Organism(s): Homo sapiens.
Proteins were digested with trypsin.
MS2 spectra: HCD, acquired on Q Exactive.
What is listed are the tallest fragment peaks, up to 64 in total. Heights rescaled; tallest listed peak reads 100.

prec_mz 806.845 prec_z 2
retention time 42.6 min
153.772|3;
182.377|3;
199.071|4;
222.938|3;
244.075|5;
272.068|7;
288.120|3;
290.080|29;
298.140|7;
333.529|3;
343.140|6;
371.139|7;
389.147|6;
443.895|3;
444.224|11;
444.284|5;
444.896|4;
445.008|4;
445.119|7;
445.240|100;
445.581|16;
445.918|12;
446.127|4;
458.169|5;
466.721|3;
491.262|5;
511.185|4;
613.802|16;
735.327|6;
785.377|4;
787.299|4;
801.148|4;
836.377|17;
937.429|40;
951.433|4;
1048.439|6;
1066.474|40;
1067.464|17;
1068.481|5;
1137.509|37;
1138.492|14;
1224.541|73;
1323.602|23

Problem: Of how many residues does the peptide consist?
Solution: It has 14 residues.

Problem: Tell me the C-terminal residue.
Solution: Lysine, i.e. K.

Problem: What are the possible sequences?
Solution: EC[Carbamidomethyl]VSAETTEDC[Carbamidomethyl]IAK
Posterior probability: 99%

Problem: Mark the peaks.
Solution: 272.07 -> b2-18; 288.12 -> int. SAE; 290.08 -> b2; 371.14 -> b3-18; 389.15 -> b3; 458.17 -> b4-18; 491.26 -> y4; 735.33 -> y6; 836.38 -> y7; 937.43 -> y8; 1066.47 -> y9; 1137.51 -> y10; 1224.54 -> y11; 1323.60 -> y12